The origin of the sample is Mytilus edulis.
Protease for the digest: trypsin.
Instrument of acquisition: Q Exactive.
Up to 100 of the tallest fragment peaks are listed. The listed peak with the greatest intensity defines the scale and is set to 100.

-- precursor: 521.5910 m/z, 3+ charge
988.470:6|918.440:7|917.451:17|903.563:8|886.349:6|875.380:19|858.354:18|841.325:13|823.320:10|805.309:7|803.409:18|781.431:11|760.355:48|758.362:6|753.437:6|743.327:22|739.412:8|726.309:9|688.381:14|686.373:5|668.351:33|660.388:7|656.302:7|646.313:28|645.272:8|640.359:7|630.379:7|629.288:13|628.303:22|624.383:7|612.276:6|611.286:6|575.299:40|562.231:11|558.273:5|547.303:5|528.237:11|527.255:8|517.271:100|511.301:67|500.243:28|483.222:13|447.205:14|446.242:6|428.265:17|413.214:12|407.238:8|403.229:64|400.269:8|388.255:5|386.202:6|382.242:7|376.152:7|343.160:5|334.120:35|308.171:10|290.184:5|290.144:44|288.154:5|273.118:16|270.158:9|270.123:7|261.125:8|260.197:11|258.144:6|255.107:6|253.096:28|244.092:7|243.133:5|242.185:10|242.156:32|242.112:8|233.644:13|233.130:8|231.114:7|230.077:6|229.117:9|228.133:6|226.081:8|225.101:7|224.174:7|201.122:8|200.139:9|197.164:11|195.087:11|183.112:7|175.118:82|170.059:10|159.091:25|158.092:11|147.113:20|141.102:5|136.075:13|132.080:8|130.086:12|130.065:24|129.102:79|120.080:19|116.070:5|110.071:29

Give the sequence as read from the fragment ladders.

With m/z 521.5910 and charge 3+, the precursor has a neutral mass of 1561.751 Da.

y fragments, read from the C-terminus, starting with one water and one proton (19.018):
y1 175.118: +156.100 = R
y2 290.144: +115.026 = D
y3 403.229: +113.085 = L/I
y4 517.271: +114.042 = N
y5 646.313: +129.042 = E
y6 760.355: +114.042 = N
y7 875.380: +115.025 = D
y8 988.470: +113.090 = L/I
Remaining mass between the last y ion and MH+: 574.29 = residues left unassigned

b ladder, starting at 1.007 for a proton, read from the N-terminus:
b2 242.185: +241.178 = a gap that could be K + L/I
b3 428.265: +186.080 = W
b4 575.299: +147.034 = M(+15.99)
b5 688.381: +113.082 = L/I
b6 803.409: +115.028 = D
b7 917.451: +114.042 = N

From these steps alone: [gap 241.178]WM(ox)LDNENLDR. Any L could be I.

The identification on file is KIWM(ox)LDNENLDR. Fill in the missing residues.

The gap of 241.178 is KI, calculated 241.179.
Calculated mass 1561.756 Da; observed 1561.751 Da.

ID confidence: 99%
Explained peaks: y1 175.12, y2 290.14, y3 403.23, y4 517.27, y5 646.31, y6 760.36, y7 875.38, y8 988.47, b2 242.19, b3 428.27, b4 575.30, b4 2+ 288.15, b5 688.38, b6 803.41, b7 917.45, y1-NH3 158.09, y2-NH3 273.12, y3-NH3 386.20, y4-NH3 500.24, y5-H2O 628.30, y5-NH3 629.29, y6-NH3 743.33, y7-NH3 858.35, b2-H2O 224.17, b4-CH4SO 511.30, b4-NH3 558.27, b5-CH4SO 624.38, b6-CH4SO 739.41, a3 400.27, a4 547.30, a5 660.39, int NL-CO 200.14, int LD-CO 201.12, int NE-H2O 226.08, int NL 228.13, int LD 229.12, int DN 230.08, int M(ox)L-CO 233.13, int NE 244.09, int M(ox)L 261.13, int WM(ox) 334.12, int LDN 343.16, int M(ox)LD 376.15, int IWM(ox) 447.21, int WM(ox)LD 562.23, imm(W) 159.09